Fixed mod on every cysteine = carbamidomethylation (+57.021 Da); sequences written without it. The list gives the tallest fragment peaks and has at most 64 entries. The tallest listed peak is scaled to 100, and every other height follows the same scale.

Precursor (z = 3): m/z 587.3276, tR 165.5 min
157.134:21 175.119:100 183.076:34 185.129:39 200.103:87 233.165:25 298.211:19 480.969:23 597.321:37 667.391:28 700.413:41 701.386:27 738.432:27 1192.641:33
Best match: AQLAIAPEEVAEILHR
Assignment confidence: fairly confident, 90%
Alternatives: none close
Mods: none | Elemental formula: C78H130N22O24 | Monoisotopic mass: 1758.9628 Da | Mass error: -1.1 ppm | Protein's organism: Pseudomonas aeruginosa
Interpreted peaks:
157.134 21 LA-CO internal
175.119 100 y1
183.076 34 b2-NH3
185.129 39 LA internal
200.103 87 b2
233.165 25 unknown
298.211 19 LAI internal
480.969 23 unknown
597.321 37 unknown
667.391 28 y5
700.413 41 unknown
701.386 27 unknown
738.432 27 y6
1192.641 33 y10

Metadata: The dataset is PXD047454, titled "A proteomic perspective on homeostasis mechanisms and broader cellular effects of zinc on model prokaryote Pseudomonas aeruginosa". Sample organism: Pseudomonas aeruginosa PAO1. Cell pellets lysed in HEPES/SDS, benzonase, DTT/iodoacetamide, magnetic bead (SP3-like) clean-up, trypsin digestion; C18 nanoLC 240-min gradient on Q Exactive, DDA top10 and DIA 24 m/z windows. Sample conditions: material: cells; medium: M9 minimal medium; time: 16 h (mid-log phase). Enzymatic digestion was performed using trypsin. Instrument used: Q Exactive.